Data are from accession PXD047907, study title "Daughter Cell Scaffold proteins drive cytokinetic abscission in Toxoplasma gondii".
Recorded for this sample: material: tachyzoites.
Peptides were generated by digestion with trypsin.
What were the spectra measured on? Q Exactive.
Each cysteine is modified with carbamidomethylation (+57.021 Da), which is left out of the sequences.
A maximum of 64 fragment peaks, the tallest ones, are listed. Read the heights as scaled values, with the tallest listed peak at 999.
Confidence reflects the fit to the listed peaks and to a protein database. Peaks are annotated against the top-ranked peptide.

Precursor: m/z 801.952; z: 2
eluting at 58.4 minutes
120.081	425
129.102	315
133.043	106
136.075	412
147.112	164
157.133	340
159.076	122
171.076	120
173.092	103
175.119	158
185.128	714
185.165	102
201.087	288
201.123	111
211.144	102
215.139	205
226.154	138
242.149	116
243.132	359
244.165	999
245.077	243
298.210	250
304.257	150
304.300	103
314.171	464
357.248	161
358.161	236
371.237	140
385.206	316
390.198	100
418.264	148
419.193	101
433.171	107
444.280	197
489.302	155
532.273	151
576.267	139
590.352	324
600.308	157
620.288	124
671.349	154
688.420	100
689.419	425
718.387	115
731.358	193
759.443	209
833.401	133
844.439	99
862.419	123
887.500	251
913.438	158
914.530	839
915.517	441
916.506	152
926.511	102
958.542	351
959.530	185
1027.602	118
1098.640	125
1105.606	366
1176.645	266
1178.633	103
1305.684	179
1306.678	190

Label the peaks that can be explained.
147.112 y1
244.165 y2
357.248 y3
444.280 y4
759.443 y7
887.500 y8
958.542 y9
1105.606 y10
1176.645 y11
1305.684 y12
185.128 b2
298.210 b3
129.102 y1-H2O
226.154 y2-H2O
157.133 a2
314.171 int. AIE
385.206 int. AIEA
419.193 int. EAFA
120.081 Imm-F
1306.678 y12 iso1

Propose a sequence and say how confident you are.
LAIEAFAQAMLSIPK
Chance of being right: 99%
Could also be: n/a

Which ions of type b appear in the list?
b2 and b3.

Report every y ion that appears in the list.
y1, y2, y3, y4, y7, y8, y9, y10, y11 and y12.

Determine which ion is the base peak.
The ion y2 gives the peak at m/z 244.165; it corresponds to the last 2 residues (PK), charge 1+.